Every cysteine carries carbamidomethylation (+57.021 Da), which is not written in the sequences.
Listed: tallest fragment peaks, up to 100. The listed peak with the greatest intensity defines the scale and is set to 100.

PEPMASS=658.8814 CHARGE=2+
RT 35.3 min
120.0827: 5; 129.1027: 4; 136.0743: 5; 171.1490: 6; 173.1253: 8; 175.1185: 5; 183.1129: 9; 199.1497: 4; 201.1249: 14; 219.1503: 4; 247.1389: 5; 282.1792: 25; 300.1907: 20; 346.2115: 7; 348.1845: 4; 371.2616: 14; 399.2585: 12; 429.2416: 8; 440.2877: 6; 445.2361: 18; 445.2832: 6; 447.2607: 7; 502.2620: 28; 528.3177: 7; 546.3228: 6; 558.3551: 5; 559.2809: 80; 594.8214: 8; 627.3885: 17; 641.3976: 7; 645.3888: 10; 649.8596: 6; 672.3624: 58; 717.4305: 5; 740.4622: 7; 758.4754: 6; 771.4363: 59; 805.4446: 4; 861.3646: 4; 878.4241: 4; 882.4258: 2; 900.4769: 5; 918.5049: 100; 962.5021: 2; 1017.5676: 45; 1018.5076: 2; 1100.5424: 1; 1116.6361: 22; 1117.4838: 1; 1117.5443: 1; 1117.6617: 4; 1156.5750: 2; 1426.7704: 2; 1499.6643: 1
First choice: VTVVFVLGGPGSGK (high, 99%)
Molecular formula: C61H101N15O17; Calculated monoisotopic mass: 1315.7500 Da; Error: -1.3 ppm; Cleavages seen: 9 of 13; Measured neutral mass: 1315.748 Da; Stretches of unproven order: V1-T2, G11-K14
What each peak is: 120.0827: Imm-F, 129.1027: y1-H2O, 173.1253: a2, 183.1129: b2-H2O, 201.1249: b2, 282.1792: b3-H2O, 300.1907: b3, 346.2115: VVF internal, 348.1845: y4, 371.2616: a4, 399.2585: b4, 445.2361: y5, 447.2607: TVVF internal, 502.2620: y6, 528.3177: b5-H2O, 546.3228: b5, 559.2809: y7, 627.3885: b6-H2O, 645.3888: b6, 672.3624: y8, 740.4622: b7-H2O, 758.4754: b7, 771.4363: y9, 900.4769: y10-H2O, 918.5049: y10, 1017.5676: y11, 1116.6361: y12

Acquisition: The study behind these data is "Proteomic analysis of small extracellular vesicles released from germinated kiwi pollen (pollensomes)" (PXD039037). The specimen is from Actinidia chinensis. Conditions of this sample: material: extracellular vesicles from pollen; treatment: germinated pollen; medium: germination medium (10% sucrose, boric acid, calcium nitrate). Protease: trypsin. Data were collected on TripleTOF 6600.